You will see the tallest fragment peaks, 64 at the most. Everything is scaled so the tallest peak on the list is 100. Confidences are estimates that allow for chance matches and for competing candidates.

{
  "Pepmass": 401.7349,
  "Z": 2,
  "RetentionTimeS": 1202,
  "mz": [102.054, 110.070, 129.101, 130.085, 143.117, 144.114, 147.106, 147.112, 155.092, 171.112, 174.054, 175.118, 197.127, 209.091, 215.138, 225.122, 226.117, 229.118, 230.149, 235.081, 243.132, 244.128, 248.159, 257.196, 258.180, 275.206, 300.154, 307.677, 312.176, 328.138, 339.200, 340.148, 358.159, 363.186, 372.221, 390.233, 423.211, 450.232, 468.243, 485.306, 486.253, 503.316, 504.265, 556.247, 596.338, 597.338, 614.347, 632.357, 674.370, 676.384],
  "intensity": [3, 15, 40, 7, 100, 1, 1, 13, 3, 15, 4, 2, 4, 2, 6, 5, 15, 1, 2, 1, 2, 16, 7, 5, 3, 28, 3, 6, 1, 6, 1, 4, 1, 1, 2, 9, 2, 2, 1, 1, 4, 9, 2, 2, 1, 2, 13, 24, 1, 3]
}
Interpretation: GIELDKK
P(correct): 0.95
Chemical formula: C35H63N9O12
Theoretical neutral mass: 801.4596 Da
Intensity explained: 80%
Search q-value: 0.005
Species: Flavobacterium johnsoniae
Neutral mass: 801.455 Da
Order taken from the database: G1-I2
Peak identities: 147.112 y1, 275.206 y2, 390.233 y3, 503.316 y4, 632.357 y5, 171.112 b2, 300.154 b3, 129.101 y1-H2O, 130.085 y1-NH3, 257.196 y2-H2O, 258.180 y2-NH3, 372.221 y3-H2O, 485.306 y4-H2O, 614.347 y5-H2O, 307.677 y5-H2O^2+, 143.117 a2, 215.138 IE-CO internal, 225.122 IE-H2O internal, 229.118 LD internal, 243.132 IE internal, 244.128 DK internal, 340.148 ELD-H2O internal, 358.159 ELD internal, 486.253 ELDK internal, 102.054 imm E

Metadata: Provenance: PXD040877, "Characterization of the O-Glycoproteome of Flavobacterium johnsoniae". The sample derives from Flavobacterium johnsoniae UW101. Experimental condition: strain: UW101; material: soluble fraction; extract: SDS-PAGE gel bands, trypsin digest. The sample was digested using trypsin. Instrument of acquisition: Orbitrap Fusion Lumos.